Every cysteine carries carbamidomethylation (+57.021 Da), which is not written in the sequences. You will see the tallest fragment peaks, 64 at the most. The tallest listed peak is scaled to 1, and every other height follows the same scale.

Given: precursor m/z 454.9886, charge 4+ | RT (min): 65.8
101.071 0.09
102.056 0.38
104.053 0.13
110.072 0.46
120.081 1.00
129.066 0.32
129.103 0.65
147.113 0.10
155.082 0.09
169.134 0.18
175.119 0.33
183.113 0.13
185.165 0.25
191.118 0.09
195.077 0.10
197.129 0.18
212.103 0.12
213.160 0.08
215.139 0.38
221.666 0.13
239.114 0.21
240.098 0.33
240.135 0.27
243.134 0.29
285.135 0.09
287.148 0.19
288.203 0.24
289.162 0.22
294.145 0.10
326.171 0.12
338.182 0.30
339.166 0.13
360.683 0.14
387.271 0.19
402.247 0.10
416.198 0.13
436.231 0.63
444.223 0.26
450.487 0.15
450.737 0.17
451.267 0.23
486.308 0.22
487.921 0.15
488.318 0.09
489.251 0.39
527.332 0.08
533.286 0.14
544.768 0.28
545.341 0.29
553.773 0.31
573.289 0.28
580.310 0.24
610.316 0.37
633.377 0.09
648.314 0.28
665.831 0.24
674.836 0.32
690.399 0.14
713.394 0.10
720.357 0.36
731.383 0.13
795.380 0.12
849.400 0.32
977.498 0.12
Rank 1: QQVLELEKEFHFNR, probability 0.99
Mods: none; Molecular formula: C82H125N23O24; Explained intensity: 66%; Observed mass: 1815.925 Da
Annotated peaks:
101.07 → a1
102.06 → immonium E
110.07 → immonium H
120.08 → immonium F
175.12 → y1
185.17 → internal VL-CO
213.16 → internal VL
215.14 → internal LE-CO
239.11 → b2-H2O
240.10 → b2-NH3
243.13 → internal LE
285.14 → internal FH
287.15 → y4++
289.16 → y2
338.18 → b3-H2O
339.17 → b3-NH3
360.68 → y5++
416.20 → y6-H2O++
436.23 → y3
450.49 → prec-H2O++++
450.74 → prec-NH3++++
451.27 → b4-H2O
487.92 → y11+++
489.25 → y7++
544.77 → y8-H2O++
553.77 → y8++
573.29 → y4
580.31 → b5-H2O
610.32 → y9++
665.83 → y10-H2O++
674.84 → y10++
720.36 → y5
731.38 → y11++
849.40 → y6
977.50 → y7
Likely co-fragmented peptide: KPLFFGEGTVLR, charge 3, m/z 455.26; its peaks: y2 288.20, y3 387.27, b4 486.31, y4 488.32, y5 545.34, b5 633.38, b6 690.40

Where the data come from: The analysed material came from Homo sapiens. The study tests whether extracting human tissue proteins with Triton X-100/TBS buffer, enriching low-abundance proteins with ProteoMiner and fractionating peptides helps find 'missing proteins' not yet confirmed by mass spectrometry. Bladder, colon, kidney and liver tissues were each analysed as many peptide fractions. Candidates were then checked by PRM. Digestion was done with trypsin. The spectra were recorded with HCD fragmentation.